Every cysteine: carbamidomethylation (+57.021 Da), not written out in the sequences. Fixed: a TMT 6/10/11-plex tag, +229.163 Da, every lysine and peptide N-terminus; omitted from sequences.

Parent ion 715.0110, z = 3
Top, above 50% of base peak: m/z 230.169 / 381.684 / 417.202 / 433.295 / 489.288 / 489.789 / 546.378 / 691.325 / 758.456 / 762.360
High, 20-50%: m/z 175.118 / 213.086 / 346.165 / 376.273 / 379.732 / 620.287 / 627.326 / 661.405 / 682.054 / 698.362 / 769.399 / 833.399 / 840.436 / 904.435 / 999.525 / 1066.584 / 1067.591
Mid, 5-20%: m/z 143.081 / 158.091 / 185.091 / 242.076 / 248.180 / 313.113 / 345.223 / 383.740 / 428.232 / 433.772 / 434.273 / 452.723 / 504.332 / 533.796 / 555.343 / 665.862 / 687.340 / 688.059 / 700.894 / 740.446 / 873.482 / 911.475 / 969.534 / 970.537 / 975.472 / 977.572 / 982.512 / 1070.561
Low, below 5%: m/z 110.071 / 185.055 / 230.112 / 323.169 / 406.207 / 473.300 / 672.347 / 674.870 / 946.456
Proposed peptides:
1. M[+15.9949]DGAAAAAAAGS[+79.9663]DPDLGK, probability 99%
Modified residues: oxidation on M1 and phosphorylation on S12
Molecular formula: C80[13C]8H146N21[15N]2O34PS
Calculated monoisotopic mass: 2142.0070 Da
Error: +1.9 ppm
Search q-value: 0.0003
Species: Chlamydomonas reinhardtii
Neutral mass: 2142.011 Da
Interpreted peaks: 376.27: y1 +K | 433.30: y2 +G | 546.38: y3 +L | 661.41: y4 +D | 758.46: y5 +P | 379.73: y5(2+) | 873.48: y6 +D | 620.29: b4 | 691.33: b5 +A | 762.36: b6 +A | 833.40: b7 +A | 904.44: b8 +A | 975.47: b9 +A | 740.45: y5-H2O | 999.53: y8-H3PO4 | 1070.56: y9-H3PO4 | 428.23: b2-CH4SO | 627.33: b5-CH4SO | 698.36: b6-CH4SO | 769.40: b7-CH4SO | 840.44: b8-CH4SO | 911.48: b9-CH4SO | 982.51: b10-CH4SO | 230.17: whole tag

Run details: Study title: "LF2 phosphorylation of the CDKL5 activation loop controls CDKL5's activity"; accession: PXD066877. Organism of origin: Chlamydomonas reinhardtii. Sample conditions: method: TMT 6-plex, Q Exactive Plus. The peptides result from digestion with trypsin. Fragmented using HCD.